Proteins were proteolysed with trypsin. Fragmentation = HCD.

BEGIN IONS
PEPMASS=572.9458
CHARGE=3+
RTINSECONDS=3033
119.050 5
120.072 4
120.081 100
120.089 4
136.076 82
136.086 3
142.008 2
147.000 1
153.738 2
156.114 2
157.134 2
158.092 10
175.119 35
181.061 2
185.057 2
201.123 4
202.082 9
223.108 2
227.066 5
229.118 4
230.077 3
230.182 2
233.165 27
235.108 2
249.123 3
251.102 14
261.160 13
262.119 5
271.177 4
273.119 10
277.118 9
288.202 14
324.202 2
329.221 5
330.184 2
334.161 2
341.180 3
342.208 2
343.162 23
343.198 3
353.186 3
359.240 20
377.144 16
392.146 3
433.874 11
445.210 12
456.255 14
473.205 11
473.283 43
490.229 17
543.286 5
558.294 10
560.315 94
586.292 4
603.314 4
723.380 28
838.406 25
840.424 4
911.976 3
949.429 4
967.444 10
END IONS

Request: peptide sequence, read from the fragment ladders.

The precursor appears at m/z 572.9458 with charge 3+; its neutral mass is 1715.816 Da.

Reading the y ions from the C-terminus, with water plus a proton (19.018) as the start:
y1 175.119: +156.101 = R
y2 288.202: +113.083 = L/I
y3 359.240: +71.038 = A
y4 473.283: +114.043 = N
y5 560.315: +87.032 = S
y6 723.380: +163.065 = Y
y7 838.406: +115.026 = D
y8 967.444: +129.038 = E
Gap from the last y ion to MH+: 749.38 = an unread stretch

b ladder from the N-terminus, baseline proton = 1.007:
b2 261.160: +260.153 = possibly F + L/I (order not shown)
b4 490.229: +229.069 = possibly D + N (order not shown)
b5 603.314: +113.085 = L/I

b 603.314 plus y 967.444 differs from the neutral mass plus two protons by 147.07 = F

Putting the steps together: {260.153}{229.069}LFEDYSNALR. This is not a full sequence. Leu and Ile weigh the same, so both are written L.

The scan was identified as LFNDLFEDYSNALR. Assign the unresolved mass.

- LF: calculated 260.152, observed 260.153
- ND: calculated 229.070, observed 229.069
Peptide mass: 1715.816 Da (calculated).

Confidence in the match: 99%
Ions assigned:
Imm-F	120.08
Imm-Y	136.08
y1-NH3	158.09
y1	175.12
int DL-CO	201.12
int SN	202.08
int YS-CO	223.11
int DL	229.12
int ND	230.08
a2	233.17
int FE-CO	249.12
int YS	251.10
b2	261.16
int FN	262.12
y2-NH3	271.18
int SNA	273.12
int FE	277.12
y2	288.20
int NDL	343.16
y6-H2O^2	353.19
y3	359.24
int FND	377.14
int FED	392.15
y4-NH3	456.26
b4-NH3	473.21
y4	473.28
b4	490.23
y5-NH3	543.29
y5	560.32
b5-NH3	586.29
b5	603.31
y6	723.38
y7	838.41
y8-H2O	949.43
y8	967.44